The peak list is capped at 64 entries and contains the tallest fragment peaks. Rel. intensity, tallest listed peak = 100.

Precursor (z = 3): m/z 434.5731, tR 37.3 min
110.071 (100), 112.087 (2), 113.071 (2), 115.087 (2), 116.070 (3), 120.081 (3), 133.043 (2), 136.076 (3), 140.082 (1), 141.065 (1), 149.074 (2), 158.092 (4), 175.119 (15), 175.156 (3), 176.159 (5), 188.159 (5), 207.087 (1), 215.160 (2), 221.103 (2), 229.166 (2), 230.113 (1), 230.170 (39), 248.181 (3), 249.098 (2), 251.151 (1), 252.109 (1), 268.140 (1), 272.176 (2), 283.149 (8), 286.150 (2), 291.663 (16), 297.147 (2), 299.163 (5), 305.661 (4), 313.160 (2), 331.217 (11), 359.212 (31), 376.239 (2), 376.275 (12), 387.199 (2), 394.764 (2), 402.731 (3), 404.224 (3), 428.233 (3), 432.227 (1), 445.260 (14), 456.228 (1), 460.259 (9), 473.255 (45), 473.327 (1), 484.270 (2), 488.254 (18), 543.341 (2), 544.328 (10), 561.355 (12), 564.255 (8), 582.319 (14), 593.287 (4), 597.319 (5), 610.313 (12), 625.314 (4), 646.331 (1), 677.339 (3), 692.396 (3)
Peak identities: {"y1+": 376.275, "y3+": 561.355, "y4+": 692.396, "b1+": 359.212, "b2+": 473.255, "b3+": 610.313, "b3++": 305.661, "y3-H2O+": 543.341, "y3-NH3+": 544.328, "b2-NH3+": 456.228, "b3-NH3+": 593.287, "b3-NH3++": 297.147, "a1+": 331.217, "a2+": 445.260, "a3+": 582.319, "int(NH)": 252.109, "imm(H)": 110.071, "tag ion": 230.170}
Putative peptide: [TMT6plex]-ENHMQGK[TMT6plex]
Match probability: 0.95
Elemental formula: C49[13C]8H94N14[15N]2O16S | Theoretical neutral mass: 1300.6964 Da | Error: +0.9 ppm | Explained intensity: 65% | Cleavages seen: 5 of 6 | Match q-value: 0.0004 | Protein match: Kinesin-like protein KIF23 (KIF23, Q02241) | Position in protein: 537-543 | Organism: Homo sapiens
Probably mixed in: [TMT6plex]-EEHLC[Carbamidomethyl]TQR, charge 3, m/z 434.55; its peaks: y1+ 175.119, y3+ 404.224, b2+ 488.254, y4+ 564.255, b3+ 625.314, y5+ 677.339

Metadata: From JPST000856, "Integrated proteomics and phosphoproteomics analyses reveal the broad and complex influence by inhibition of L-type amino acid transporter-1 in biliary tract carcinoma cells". Sample from Homo sapiens. The sample: strain: KKU-213; material: biliary tract cancer cells; extract: whole proteome. The sample was digested using trypsin. The instrument used was Q Exactive.